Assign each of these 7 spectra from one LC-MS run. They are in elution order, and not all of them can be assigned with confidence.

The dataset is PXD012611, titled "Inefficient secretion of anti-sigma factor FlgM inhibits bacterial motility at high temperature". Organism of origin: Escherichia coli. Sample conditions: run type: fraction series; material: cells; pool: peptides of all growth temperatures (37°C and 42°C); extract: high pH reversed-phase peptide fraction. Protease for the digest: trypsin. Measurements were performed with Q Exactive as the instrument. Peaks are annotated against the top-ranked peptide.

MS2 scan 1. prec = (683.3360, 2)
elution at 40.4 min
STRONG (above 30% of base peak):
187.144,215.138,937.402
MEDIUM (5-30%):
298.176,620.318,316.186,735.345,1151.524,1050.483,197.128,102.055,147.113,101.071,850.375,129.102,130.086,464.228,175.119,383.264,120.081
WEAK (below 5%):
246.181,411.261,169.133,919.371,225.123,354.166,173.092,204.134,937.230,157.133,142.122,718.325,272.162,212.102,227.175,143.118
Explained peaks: none
ID: no reliable match

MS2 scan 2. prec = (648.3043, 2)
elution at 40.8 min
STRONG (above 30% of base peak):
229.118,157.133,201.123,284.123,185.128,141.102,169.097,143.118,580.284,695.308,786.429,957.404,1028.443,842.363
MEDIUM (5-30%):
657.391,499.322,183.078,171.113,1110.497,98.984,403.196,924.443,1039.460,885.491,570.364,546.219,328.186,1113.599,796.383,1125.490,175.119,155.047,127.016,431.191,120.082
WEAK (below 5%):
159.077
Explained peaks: none
ID: no reliable match

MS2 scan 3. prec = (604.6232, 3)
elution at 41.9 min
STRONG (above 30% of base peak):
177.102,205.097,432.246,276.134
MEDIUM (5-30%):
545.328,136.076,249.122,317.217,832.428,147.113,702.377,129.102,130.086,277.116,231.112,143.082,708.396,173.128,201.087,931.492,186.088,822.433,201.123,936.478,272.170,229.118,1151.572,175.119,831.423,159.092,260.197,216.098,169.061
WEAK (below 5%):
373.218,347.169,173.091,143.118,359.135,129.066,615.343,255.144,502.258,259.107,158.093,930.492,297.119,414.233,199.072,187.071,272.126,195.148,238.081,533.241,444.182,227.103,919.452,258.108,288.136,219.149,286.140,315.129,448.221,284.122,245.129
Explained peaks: none
ID: unassigned
A peptide near this m/z would explain some peaks: EFVESLETPR [z=2] - y1+ (175.119) | y2+ (272.170) | b2+ (277.116) | y3+ (373.218) | y4+ (502.258) | y5+ (615.343) | y6+ (702.377) | y7+ (831.423) | y8+ (930.492)

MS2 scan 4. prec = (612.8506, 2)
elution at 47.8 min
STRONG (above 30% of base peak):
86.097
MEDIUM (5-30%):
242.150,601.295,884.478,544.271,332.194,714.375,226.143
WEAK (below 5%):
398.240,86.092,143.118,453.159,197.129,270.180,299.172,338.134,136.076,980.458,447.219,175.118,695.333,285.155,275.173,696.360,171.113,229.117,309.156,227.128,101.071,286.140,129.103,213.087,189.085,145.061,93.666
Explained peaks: none
ID: none found

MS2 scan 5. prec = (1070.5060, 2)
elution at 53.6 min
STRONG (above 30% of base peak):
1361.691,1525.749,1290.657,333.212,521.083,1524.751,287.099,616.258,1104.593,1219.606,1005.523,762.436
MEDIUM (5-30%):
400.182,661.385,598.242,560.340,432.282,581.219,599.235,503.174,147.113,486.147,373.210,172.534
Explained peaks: none
ID: unknown

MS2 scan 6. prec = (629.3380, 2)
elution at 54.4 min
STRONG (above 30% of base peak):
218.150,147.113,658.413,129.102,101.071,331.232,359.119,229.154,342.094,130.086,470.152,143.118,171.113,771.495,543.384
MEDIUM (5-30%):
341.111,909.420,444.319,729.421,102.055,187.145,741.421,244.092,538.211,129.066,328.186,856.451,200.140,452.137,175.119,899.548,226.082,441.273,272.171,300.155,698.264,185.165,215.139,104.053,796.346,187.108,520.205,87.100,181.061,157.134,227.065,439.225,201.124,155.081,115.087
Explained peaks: none
ID: no reliable match

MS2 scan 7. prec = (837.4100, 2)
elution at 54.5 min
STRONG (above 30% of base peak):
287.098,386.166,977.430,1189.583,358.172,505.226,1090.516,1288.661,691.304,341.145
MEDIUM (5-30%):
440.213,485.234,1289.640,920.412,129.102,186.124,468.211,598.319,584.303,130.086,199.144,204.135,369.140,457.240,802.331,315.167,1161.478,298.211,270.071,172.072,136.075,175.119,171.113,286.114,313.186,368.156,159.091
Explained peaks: none
ID: unknown